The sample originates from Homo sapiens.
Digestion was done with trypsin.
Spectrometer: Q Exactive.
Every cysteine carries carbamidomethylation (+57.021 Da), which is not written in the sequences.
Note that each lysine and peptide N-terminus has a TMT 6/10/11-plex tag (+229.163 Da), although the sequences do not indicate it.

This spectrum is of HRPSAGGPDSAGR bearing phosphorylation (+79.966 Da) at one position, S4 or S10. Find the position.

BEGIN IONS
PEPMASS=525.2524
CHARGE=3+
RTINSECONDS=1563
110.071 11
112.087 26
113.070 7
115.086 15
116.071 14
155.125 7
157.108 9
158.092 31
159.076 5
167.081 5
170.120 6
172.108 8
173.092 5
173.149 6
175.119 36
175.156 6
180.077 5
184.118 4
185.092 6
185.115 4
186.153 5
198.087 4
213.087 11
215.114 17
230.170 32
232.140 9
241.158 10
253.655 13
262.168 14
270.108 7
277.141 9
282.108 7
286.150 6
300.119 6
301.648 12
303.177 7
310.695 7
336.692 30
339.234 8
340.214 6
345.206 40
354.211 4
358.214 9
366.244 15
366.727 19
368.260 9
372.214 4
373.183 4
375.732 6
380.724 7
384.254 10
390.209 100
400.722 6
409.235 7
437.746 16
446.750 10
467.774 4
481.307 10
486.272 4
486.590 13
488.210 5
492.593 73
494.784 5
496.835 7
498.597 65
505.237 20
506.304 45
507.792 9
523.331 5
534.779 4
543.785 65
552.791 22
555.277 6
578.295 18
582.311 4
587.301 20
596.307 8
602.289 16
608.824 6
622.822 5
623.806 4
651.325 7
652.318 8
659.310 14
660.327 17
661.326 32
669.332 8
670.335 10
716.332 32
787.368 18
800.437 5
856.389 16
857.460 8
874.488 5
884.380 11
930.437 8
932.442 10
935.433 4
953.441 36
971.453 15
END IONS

With the modification on S4 there is a fit to y4 at 390.209, y5 at 505.237 and y8 at 716.332; with it on S10 there is not. Modified at S4: HRPS[+79.9663]AGGPDSAGR.

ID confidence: 99%
Matched peaks: immonium H (110.071), immonium R-17 (112.087), y1-18 (157.108), y1-17 (158.092), int. SA (159.076), y1 (175.119), b1^2+ (184.118), int. PD-28 (185.092), int. PD (213.087), y2-17 (215.114), tag ion (230.170), y2 (232.140), b2-17^2+ (253.655), b2^2+ (262.168), int. GPD (270.108), int. PDS-18 (282.108), y3-17 (286.150), int. PDS (300.119), y6^2+ (301.648), y3 (303.177), b3^2+ (310.695), a1 (339.234), b4-98^2+ (345.206), y4-17 (373.183), b5-98^2+ (380.724), y4 (390.209), b6-98^2+ (409.235), b7-98^2+ (437.746), b8-98^2+ (486.272), y5-17 (488.210), parent-98^3+ (492.593), y5 (505.237), b2-17 (506.304), b2 (523.331), b9-98^2+ (543.785), y12-98^2+ (555.277), b10-98^2+ (587.301), y6 (602.289), b11-98^2+ (622.822), b12-98^2+ (651.325), y7 (659.310), y8 (716.332), y10-98 (856.389), b7-98 (874.488), y11-98 (953.441)